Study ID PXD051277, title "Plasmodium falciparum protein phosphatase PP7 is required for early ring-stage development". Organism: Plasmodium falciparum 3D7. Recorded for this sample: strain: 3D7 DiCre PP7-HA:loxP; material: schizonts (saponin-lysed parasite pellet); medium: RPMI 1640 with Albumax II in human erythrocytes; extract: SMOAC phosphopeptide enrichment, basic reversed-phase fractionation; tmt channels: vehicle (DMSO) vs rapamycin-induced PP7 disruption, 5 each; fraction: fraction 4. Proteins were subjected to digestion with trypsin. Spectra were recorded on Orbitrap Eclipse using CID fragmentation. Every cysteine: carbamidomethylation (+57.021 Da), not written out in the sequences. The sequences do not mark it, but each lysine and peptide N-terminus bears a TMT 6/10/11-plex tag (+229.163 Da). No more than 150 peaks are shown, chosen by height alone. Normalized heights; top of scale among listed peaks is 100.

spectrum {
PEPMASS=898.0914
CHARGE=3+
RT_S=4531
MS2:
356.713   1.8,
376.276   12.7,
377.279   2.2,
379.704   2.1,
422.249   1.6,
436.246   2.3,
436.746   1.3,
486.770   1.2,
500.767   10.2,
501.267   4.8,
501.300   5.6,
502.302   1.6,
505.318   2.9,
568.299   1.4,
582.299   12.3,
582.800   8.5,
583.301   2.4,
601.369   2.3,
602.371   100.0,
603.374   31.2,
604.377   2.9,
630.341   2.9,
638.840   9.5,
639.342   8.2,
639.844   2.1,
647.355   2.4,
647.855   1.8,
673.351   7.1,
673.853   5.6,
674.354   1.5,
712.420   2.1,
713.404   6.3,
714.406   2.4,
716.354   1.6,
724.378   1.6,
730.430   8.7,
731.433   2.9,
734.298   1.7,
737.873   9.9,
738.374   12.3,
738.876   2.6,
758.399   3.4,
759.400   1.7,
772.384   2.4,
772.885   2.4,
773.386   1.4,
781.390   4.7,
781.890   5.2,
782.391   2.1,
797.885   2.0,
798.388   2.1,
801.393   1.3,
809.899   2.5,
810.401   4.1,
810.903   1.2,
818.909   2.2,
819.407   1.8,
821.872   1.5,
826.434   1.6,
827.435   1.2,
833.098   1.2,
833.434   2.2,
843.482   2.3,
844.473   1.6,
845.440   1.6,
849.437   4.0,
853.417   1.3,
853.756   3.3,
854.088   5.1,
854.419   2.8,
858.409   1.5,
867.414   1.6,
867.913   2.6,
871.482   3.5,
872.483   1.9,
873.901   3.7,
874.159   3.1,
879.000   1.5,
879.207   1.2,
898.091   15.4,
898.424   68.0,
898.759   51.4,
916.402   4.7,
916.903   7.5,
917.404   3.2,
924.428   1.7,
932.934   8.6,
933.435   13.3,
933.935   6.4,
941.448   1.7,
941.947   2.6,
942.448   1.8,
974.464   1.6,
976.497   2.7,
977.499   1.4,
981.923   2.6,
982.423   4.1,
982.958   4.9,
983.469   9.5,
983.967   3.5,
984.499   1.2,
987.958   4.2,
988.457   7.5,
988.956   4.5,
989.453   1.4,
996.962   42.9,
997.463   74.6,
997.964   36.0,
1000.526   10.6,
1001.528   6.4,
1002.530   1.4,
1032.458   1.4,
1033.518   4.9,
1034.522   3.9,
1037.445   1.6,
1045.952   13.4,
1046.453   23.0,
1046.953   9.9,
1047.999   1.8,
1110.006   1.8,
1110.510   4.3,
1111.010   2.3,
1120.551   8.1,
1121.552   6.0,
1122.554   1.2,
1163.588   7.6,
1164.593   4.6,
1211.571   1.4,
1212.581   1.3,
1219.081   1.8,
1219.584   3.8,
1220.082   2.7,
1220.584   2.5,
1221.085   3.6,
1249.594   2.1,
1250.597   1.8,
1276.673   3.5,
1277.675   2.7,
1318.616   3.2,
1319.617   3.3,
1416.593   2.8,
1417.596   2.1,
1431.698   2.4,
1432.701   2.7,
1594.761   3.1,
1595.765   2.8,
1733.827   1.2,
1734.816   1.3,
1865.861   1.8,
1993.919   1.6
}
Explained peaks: 376.276 -> y1 +K; 505.318 -> y2 +E; 602.371 -> y3 +P; 730.430 -> y4 +Q; 976.497 -> y6 +DM; 1033.518 -> y7 +G; 1120.551 -> y8 +S; 1249.594 -> y9 +E; 1416.593 -> y10 +S(ph); 501.300 -> b2 +RD; 630.341 -> b3 +E; 758.399 -> b4 +Q; 379.704 -> b4++; 871.482 -> b5 +I; 436.246 -> b5++; 1000.526 -> b6 +E; 500.767 -> b6++; 1163.588 -> b7 +Y; 582.299 -> b7++; 1276.673 -> b8 +I; 638.840 -> b8++; 916.402 -> b13++; 981.923 -> b14++ +M; 1045.952 -> b15++ +Q; 712.420 -> y4-H2O; 713.404 -> y4-NH3; 356.713 -> y4-H2O++; 1318.616 -> y10-H3PO4; 1431.698 -> y11-H3PO4; 716.354 -> y11-H3PO4++; 1594.761 -> y12-H3PO4; 797.885 -> y12-H3PO4++; 673.351 -> b9-H3PO4++; 737.873 -> b10-H3PO4++; 781.390 -> b11-H3PO4++; 809.899 -> b12-H3PO4++; 1733.827 -> b13-H3PO4; 867.414 -> b13-H3PO4++; 932.934 -> b14-H3PO4++; 996.962 -> b15-H3PO4++; 1037.445 -> b15-NH3++; 1110.006 -> b17-H3PO4++; 898.091 -> prec+++; 377.279 -> y1 13C; 436.746 -> b5++ 13C; 501.267 -> b6++ 13C; 502.302 -> b2 13C; 582.800 -> b7++ 13C; 583.301 -> b7++ 13C2; 603.374 -> y3 13C; 604.377 -> y3 13C2; 639.342 -> b8++ 13C; 639.844 -> b8++ 13C2; 673.853 -> b9-H3PO4++ 13C; 674.354 -> b9-H3PO4++ 13C2; 714.406 -> y4-NH3 13C; 731.433 -> y4 13C; 738.374 -> b10-H3PO4++ 13C; 738.876 -> b10-H3PO4++ 13C2; 759.400 -> b4 13C; 781.890 -> b11-H3PO4++ 13C; 782.391 -> b11-H3PO4++ 13C2; 798.388 -> y12-H3PO4++ 13C; 810.401 -> b12-H3PO4++ 13C; 810.903 -> b12-H3PO4++ 13C2; 867.913 -> b13-H3PO4++ 13C; 872.483 -> b5 13C; 916.903 -> b13++ 13C; 917.404 -> b13++ 13C2; 933.435 -> b14-H3PO4++ 13C; 933.935 -> b14-H3PO4++ 13C2; 977.499 -> y6 13C; 982.423 -> b14++ 13C; 997.463 -> b15-H3PO4++ 13C; 997.964 -> b15-H3PO4++ 13C2; 1001.528 -> b6 13C; 1002.530 -> b6 13C2; 1034.522 -> y7 13C; 1046.453 -> b15++ 13C; 1046.953 -> b15++ 13C2; 1110.510 -> b17-H3PO4++ 13C; 1111.010 -> b17-H3PO4++ 13C2; 1121.552 -> y8 13C; 1122.554 -> y8 13C2; 1164.593 -> b7 13C; 1250.597 -> y9 13C; 1277.675 -> b8 13C; 1319.617 -> y10-H3PO4 13C; 1417.596 -> y10 13C; 1432.701 -> y11-H3PO4 13C; 1595.765 -> y12-H3PO4 13C; 1734.816 -> b13-H3PO4 13C
Match: RDEQIEYIS(ph)ESGDMQPEK (0.99)
Chemical formula: C105[13C]8H181N26[15N]2O43PS; Theoretical neutral mass: 2691.2505 Da; Precursor error: +0.7 ppm; Share of listed intensity explained: 73%; From protein: Uncharacterized protein (PF3D7_1237900, Q8I544); Organism: Plasmodium falciparum; Measured neutral mass: 2691.252 Da; Residues the ladder does not order: R1-D2